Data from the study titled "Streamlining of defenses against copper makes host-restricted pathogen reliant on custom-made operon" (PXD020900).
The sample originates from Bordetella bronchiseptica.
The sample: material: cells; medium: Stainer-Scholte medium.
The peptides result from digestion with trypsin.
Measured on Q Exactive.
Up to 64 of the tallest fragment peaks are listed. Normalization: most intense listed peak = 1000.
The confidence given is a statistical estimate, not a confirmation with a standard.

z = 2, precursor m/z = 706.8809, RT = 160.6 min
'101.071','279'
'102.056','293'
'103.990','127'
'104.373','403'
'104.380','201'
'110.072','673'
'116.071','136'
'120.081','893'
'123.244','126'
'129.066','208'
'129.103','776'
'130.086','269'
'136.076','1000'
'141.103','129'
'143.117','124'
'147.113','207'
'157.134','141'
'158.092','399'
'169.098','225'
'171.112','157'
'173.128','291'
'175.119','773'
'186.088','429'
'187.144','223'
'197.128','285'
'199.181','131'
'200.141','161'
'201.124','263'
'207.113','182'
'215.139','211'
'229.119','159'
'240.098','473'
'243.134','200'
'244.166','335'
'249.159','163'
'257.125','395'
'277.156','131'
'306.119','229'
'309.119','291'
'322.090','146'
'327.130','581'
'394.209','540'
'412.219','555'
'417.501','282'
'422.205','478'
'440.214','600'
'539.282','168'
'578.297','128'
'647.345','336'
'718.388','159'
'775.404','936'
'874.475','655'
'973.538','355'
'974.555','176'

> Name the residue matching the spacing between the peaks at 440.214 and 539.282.
Observed difference: 99.068. Matching residue: valine (V). Residue mass: 99.068.

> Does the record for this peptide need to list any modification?
Yes, the peptide carries cyclisation to pyroglutamate on the N-terminus.

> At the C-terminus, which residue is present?
Arginine, i.e. R.

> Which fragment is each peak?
{"y_1": 175.119, "y_6": 647.345, "y_7": 718.388, "y_8": 775.404, "y_9": 874.475, "y_10": 973.538, "b_2": 240.098, "b_3": 327.130, "b_4": 440.214, "b_5": 539.282, "y_1-NH3": 158.092, "b_3-H2O": 309.119, "b_4-H2O": 422.205, "a_4": 412.219, "int. GAG": 186.088, "imm Q": 101.071}

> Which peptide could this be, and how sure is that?
(pyro)-QQSIVVGAGSNLTR
Confidence: firm, 99%

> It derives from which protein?
Outer membrane autotransporter barrel domain protein (L490_2086, A0ABR4R9F5), residues 305 to 318.

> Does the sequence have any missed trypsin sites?
Missed cleavages: none.